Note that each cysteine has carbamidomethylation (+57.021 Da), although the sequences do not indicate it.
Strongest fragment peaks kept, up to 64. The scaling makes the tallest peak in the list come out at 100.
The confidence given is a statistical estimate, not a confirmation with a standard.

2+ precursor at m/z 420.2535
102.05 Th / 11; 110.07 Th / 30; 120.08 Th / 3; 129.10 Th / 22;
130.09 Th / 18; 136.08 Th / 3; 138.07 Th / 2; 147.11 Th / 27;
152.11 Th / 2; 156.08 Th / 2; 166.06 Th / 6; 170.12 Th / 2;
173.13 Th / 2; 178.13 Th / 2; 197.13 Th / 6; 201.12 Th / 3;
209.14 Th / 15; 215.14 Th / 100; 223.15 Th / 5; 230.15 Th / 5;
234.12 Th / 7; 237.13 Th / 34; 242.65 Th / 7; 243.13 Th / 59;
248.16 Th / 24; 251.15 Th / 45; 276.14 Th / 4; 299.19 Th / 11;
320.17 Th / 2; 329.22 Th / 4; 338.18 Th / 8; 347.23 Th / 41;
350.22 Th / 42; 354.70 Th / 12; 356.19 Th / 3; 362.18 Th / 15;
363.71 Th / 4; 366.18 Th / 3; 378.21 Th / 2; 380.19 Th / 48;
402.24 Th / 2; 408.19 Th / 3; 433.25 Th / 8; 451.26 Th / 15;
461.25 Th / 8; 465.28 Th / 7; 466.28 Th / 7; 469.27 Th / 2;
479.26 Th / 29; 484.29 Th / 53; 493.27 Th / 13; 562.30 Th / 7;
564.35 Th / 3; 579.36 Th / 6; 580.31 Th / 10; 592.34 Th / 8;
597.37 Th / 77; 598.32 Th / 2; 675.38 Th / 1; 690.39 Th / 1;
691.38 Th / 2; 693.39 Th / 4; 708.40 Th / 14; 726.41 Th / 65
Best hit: LEIHVTK
Match confidence: very high, 99%
Not ruled out: none in contention
PTMs: none | Elemental formula: C38H66N10O11 | Monoisotopic mass: 838.4913 Da | Bond coverage: 6 of 6 | Neutral mass: 838.492 Da | Stretches of unproven order: none
Marked peaks: {"102.05": "Imm-E", "110.07": "Imm-H", "129.10": "y1-H2O+", "130.09": "y1-NH3+", "147.11": "y1+", "173.13": "internal-VT-CO", "201.12": "internal-VT", "209.14": "internal-HV-CO", "215.14": "a2+", "223.15": "internal-IH-CO", "230.15": "y2-H2O+", "237.13": "internal-HV", "242.65": "y4++", "243.13": "b2+", "248.16": "y2+", "251.15": "internal-IH", "299.19": "y5++", "320.17": "internal-HVT-H2O", "329.22": "y3-H2O+", "338.18": "internal-HVT", "347.23": "y3+", "350.22": "internal-IHV", "354.70": "y6-H2O++", "362.18": "internal-EIH-H2O", "363.71": "y6++", "380.19": "internal-EIH", "451.26": "internal-IHVT", "465.28": "a4+", "466.28": "y4-H2O+", "479.26": "internal-EIHV", "484.29": "y4+", "493.27": "b4+", "564.35": "a5+", "579.36": "y5-H2O+", "592.34": "b5+", "597.37": "y5+", "675.38": "b6-H2O+", "693.39": "b6+", "708.40": "y6-H2O+", "726.41": "y6+"}

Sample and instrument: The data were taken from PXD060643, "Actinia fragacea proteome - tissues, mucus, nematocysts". The sample was obtained from Actinia fragacea. The peptides result from digestion with trypsin. MS used: Q Exactive HF.